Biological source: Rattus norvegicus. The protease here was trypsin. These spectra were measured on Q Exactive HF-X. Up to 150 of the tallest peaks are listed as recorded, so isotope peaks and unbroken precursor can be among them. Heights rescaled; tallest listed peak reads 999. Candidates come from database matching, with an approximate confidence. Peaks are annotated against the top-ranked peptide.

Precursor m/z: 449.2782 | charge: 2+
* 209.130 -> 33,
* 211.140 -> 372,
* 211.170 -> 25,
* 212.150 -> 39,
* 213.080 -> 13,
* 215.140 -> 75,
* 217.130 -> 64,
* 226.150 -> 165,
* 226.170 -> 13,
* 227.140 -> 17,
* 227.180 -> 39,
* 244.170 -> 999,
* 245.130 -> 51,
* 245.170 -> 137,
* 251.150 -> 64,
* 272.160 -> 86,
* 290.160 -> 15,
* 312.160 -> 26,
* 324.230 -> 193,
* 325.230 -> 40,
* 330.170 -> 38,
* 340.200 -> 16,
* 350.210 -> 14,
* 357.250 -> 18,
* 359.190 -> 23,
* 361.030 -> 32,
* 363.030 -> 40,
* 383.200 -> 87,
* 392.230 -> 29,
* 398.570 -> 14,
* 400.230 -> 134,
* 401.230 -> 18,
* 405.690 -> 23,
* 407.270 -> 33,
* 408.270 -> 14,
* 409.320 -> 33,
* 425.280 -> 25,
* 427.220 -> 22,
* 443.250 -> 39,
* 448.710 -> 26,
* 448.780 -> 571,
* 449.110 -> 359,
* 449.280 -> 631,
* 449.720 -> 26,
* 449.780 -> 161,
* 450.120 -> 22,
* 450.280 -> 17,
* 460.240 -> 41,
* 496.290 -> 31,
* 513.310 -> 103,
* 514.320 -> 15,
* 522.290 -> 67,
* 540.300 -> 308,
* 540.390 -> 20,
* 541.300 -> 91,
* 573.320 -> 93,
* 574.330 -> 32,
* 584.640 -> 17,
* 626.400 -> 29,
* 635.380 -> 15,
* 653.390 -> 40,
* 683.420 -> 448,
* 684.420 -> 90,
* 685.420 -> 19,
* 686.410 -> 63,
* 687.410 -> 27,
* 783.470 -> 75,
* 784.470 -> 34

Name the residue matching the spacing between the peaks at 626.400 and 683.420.
The gap equals 57.020 and corresponds to glycine (G), which has a residue mass of 57.021.

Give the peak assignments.
215.140 = b_2, 244.170 = a_3, 272.160 = b_3, 324.230 = int. ILP, 325.230 = int. ILP iso1, 383.200 = y_4-NH3, 400.230 = y_4, 401.230 = y_4 iso1, 449.280 = prec++, 449.780 = prec++ iso1, 450.280 = prec++ iso2, 496.290 = y_5-NH3, 513.310 = y_5, 626.400 = y_6, 683.420 = y_7, 684.420 = y_7 iso1, 685.420 = y_7 iso2

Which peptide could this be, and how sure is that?
1) TLGILPGAR [95%]

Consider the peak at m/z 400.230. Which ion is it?
Assignment for m/z 400.230: y_4, i.e. the last 4 residues (PGAR), charge 1+.

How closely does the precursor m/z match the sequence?
The theoretical m/z is 449.2795, which gives an error of -2.8 ppm.

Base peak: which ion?
At m/z 244.170: a_3, corresponding to the first 3 residues (TLG), charge 1+, minus CO.